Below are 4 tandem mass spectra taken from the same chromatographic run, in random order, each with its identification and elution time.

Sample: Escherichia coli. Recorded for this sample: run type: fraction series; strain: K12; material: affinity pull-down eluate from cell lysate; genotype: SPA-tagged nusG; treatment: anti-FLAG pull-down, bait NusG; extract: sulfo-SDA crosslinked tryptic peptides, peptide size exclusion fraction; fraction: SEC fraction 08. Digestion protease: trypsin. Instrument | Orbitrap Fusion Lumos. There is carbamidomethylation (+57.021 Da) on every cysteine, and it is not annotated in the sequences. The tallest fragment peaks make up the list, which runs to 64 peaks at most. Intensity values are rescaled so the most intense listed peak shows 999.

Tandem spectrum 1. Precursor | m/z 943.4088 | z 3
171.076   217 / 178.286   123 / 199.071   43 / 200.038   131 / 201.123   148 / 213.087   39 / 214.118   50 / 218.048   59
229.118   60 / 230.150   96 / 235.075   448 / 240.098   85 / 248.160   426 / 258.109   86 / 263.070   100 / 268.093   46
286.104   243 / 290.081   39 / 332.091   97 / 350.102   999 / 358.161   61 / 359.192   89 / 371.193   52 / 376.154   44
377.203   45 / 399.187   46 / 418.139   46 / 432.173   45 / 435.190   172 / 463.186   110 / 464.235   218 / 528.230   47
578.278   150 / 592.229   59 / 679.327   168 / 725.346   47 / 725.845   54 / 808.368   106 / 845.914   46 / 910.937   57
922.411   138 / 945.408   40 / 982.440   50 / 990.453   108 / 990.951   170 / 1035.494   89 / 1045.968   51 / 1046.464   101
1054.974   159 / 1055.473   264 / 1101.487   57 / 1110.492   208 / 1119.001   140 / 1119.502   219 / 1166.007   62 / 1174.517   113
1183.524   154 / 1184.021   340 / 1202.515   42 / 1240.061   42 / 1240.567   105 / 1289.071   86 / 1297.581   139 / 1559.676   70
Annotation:
y2 +TK	248.160
y3 +E	377.203
y4 +S	464.235
y5 +N	578.278
y6 +T	679.327
y7 +E	808.368
y8 +N	922.411
y9 +L	1035.494
y12++ +REE	725.346
y14++ +QL	845.914
y16++ +CE	990.453
y17++ +E	1054.974
y18++ +Q	1119.001
y19++ +E	1183.524
y20++ +L	1240.061
y21++ +D	1297.581
b2 +SM[Oxidation]	235.075
b3 +D	350.102
b4 +L	463.186
b5 +E	592.229
y2-H2O	230.150
y3-H2O	359.192
y17-H2O++	1045.968
y17-NH3++	1046.464
y18-NH3++	1110.492
y19-H2O++	1174.517
y21-NH3++	1289.071
b2-CH4SO	171.076
b3-CH4SO	286.104
b3-H2O	332.091
b4-CH4SO	399.187
b5-CH4SO	528.230
a4	435.190
internal-DL-CO	201.123
internal-DL	229.118
internal-EQ-H2O	240.098
internal-EQ	258.109
internal-M[Oxidation]D	263.070
internal-EC	290.081
internal-DLE	358.161
internal-LEQ	371.193
internal-M[Oxidation]DL	376.154
internal-QEC	418.139
internal-ETNS	432.173
y12++ 13C	725.845
y16++ 13C	990.951
y17++ 13C	1055.473
y18++ 13C	1119.502
y19++ 13C	1184.021
y20++ 13C	1240.567
Proposed sequence: SM[Oxidation]DLEQECEQLREELNETNSETK
Match confidence: 99%
RT (min): 47.8

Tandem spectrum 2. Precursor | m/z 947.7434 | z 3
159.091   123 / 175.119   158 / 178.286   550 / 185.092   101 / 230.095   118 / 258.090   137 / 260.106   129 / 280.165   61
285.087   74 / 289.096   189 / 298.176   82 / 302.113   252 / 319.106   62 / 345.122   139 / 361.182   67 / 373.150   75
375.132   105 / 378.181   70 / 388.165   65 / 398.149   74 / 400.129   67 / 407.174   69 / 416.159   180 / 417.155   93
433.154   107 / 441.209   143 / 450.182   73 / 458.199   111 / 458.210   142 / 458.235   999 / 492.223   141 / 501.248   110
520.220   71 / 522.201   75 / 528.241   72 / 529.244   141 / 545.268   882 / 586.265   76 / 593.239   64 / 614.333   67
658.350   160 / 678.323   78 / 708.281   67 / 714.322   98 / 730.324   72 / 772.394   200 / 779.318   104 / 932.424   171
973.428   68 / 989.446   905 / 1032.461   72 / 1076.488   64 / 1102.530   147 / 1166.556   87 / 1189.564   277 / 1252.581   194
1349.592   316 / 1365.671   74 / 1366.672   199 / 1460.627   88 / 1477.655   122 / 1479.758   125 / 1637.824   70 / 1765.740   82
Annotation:
y1 +R	175.119
y3 +GE	361.182
y4 +P	458.235
y5 +S	545.268
y6 +I	658.350
y7 +N	772.394
y8 +C	932.424
y9 +G	989.446
y10 +I	1102.530
y11 +S	1189.564
y12 +C	1349.592
y13 +Q	1477.655
y15 +CQ	1765.740
b2 +WD	302.113
b3 +M	433.154
b5 +QF	708.281
b6 +A	779.318
b9 +PSI	1076.488
y4-NH3	441.209
y5-NH3	528.241
y8-NH3++	458.199
y13-NH3	1460.627
y13-H2O++	730.324
internal-PS	185.092
internal-MQ	260.106
internal-PSI-H2O	280.165
internal-CQ	289.096
internal-PSI	298.176
internal-DMQ	375.132
internal-CNI	388.165
internal-MQF	407.174
internal-CQQ	417.155
internal-PSIC	458.210
internal-DMQF	522.201
internal-PSICQ	586.265
internal-PSICQQ	714.322
imm(W)	159.091
Proposed sequence: WDMQFAPSICQQCSIGCNISPGER
Match confidence: 99%
RT (min): 59.0

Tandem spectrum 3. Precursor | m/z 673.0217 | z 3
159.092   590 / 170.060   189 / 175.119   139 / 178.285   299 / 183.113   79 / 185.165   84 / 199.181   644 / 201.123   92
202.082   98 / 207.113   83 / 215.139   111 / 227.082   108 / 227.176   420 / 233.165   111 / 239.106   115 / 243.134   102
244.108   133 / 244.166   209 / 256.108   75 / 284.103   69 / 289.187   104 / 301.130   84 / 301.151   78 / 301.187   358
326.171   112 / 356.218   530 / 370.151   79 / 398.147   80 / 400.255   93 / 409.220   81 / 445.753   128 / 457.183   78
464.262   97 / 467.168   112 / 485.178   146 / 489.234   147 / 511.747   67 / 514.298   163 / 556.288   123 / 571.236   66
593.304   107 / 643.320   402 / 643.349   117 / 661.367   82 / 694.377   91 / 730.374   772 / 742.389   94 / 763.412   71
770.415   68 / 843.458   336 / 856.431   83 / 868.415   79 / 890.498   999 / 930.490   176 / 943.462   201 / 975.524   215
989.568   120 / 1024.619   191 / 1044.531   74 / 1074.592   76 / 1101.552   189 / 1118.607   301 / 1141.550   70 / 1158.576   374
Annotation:
y1 +R	175.119
y3 +SF	409.220
y4 +F	556.288
y5 +S	643.320
y6 +V	742.389
y7 +N	856.431
y8 +S	943.462
b2 +EL	243.134
b6	661.367
b10	975.524
b11 +V	1074.592
a2	215.139
Proposed sequence: ELPHALISGGVSNVSFSFR
Match confidence: 99%
RT (min): 53.2

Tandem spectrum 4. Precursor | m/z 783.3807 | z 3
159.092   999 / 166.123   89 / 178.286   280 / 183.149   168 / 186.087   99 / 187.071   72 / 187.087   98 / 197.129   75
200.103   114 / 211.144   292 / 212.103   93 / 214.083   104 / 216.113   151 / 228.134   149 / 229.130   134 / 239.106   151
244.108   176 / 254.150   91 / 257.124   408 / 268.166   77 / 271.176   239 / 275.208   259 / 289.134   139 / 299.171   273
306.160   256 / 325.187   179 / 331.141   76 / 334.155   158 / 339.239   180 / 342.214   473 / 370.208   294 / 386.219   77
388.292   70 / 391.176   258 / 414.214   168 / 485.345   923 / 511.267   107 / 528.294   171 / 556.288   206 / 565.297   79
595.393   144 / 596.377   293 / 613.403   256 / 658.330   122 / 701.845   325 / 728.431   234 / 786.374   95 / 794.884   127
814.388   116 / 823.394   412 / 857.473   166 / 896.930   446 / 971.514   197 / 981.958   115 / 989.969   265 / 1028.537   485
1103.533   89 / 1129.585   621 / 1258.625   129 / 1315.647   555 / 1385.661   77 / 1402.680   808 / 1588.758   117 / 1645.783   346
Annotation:
y2 +KK	275.208
y3 +L	388.292
y4 +P	485.345
y5 +Q	613.403
y6 +D	728.431
y7 +E	857.473
y8 +N	971.514
y9 +G	1028.537
y10 +T	1129.585
y10++	565.297
y11 +E	1258.625
y12 +G	1315.647
y12++	658.330
y13 +S	1402.680
y13++	701.845
y14 +W	1588.758
y14++	794.884
y15 +G	1645.783
y15++	823.394
y16++ +F	896.930
y17++ +W	989.969
y20++ +GGL	1103.533
b3 +AAG	200.103
b4 +G	257.124
b5 +L	370.208
b6 +W	556.288
y5-NH3	596.377
y13-NH3	1385.661
y14-NH3++	786.374
y15-H2O++	814.388
a4	229.130
a5	342.214
a6	528.294
internal-PL-CO	183.149
internal-AGG	186.087
internal-GE	187.071
internal-PL	211.144
internal-GW-CO	216.113
internal-GGL	228.134
internal-GW	244.108
internal-AGGL	299.171
internal-WF-CO	306.160
internal-GWS	331.141
internal-WF	334.155
internal-PLK	339.239
internal-WFG	391.176
internal-GGLW	414.214
imm(W)	159.092
Proposed sequence: AAGGLWFGWSGETGNEDQPLKK
Match confidence: 99%
RT (min): 48.9